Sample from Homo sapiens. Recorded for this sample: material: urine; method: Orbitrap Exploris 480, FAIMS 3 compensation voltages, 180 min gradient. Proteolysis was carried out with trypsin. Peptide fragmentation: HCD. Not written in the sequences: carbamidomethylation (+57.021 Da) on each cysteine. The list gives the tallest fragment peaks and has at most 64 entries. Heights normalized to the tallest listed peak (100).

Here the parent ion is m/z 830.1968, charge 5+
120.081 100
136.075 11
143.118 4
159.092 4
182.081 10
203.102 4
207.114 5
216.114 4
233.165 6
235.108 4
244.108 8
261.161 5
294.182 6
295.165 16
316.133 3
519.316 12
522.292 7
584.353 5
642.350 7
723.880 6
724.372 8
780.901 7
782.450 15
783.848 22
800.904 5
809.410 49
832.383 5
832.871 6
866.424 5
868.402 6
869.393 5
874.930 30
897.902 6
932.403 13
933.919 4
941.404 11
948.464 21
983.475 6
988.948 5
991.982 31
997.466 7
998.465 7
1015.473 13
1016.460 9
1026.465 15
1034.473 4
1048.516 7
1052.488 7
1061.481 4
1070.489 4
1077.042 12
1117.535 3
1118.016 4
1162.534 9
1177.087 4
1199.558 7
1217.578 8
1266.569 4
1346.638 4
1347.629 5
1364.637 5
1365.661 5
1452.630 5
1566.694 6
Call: GWN[Deamidated]FTGAHSGHLWNPMSIGISFMGNYMDRVPTPQAIR
Match probability: 80%
Measured neutral mass: 4145.948 Da
Interpreted peaks: imm. F 120.081; imm. Y 136.075; imm. W 159.092; SF-CO internal 207.114; a2 216.114; SF internal 235.108; b2 244.108; PMS internal 316.133; y9(2+) 519.316; y5 584.353; y11(2+) 642.350; y12(2+) 723.880; y13(2+) 780.901; y7 782.450; b14(2+) 783.848; y14-NH3(2+) 800.904; y14(2+) 809.410; b15(2+) 832.383; y15-NH3(2+) 866.424; y15(2+) 874.930; b16(2+) 897.902; b17-H2O(2+) 932.403; b17(2+) 941.404; y16(2+) 948.464; y17-NH3(2+) 983.475; b18-H2O(2+) 988.948; y17(2+) 991.982; b19(2+) 1026.465; y18(2+) 1048.516; y19(2+) 1077.042; b21-H2O(2+) 1117.535; b21-NH3(2+) 1118.016; y21(2+) 1177.087; b12 1266.569; b13 1452.630; b14 1566.694